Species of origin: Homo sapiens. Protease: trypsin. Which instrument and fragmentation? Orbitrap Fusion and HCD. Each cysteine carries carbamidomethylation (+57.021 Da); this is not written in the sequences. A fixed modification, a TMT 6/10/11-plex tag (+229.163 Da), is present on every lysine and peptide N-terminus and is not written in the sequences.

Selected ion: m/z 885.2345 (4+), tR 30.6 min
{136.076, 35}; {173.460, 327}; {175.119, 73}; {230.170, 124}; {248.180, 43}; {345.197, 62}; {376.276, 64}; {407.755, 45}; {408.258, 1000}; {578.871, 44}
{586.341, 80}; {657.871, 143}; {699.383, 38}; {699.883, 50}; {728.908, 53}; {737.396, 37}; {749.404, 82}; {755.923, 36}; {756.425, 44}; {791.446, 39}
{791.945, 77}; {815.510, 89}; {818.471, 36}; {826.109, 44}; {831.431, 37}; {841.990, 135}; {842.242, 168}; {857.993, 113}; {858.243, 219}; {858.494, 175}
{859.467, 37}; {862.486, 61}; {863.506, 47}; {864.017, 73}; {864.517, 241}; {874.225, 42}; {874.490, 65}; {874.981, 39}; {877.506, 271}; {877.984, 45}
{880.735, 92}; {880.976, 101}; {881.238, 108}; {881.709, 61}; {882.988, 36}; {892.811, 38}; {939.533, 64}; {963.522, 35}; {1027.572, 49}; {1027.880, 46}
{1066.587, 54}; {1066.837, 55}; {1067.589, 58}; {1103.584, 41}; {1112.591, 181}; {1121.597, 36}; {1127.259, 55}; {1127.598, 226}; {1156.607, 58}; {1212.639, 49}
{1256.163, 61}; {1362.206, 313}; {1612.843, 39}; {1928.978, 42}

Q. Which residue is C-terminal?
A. Arginine (R)

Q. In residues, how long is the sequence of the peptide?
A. Number of residues: 25.

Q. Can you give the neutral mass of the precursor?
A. 3536.909 Da. Working: subtract the proton mass 1.00728 from the m/z, then multiply by 4.

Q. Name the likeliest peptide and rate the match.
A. DLQYITVSKEELSSGDSLSPDPWKR 99%

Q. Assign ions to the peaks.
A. immonium Y at 136.076 | y1 at 175.119 | tag ion at 230.170 | b1 at 345.197 | y4^2 at 408.258 | b3 at 586.341 | y9^2 at 657.871 | b4 at 749.404 | internal-DPWK at 756.425 | y4 at 815.510 | b10^2 at 818.471 | y18^3 at 826.109 | b5 at 862.486 | b11-17^2 at 874.490 | parent-18^4 at 880.735 | parent-17^4 at 880.976 | b11^2 at 882.988 | y20^3 at 892.811 | b12^2 at 939.533 | b6 at 963.522 | b16-18^2 at 1103.584 | b16^2 at 1112.591 | b18^2 at 1212.639 | b19^2 at 1256.163 | b21^2 at 1362.206

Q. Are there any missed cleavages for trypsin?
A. No cut occurred after K9 and K24, so the count is 2.

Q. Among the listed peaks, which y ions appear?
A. y1, y4, y9, y18 and y20.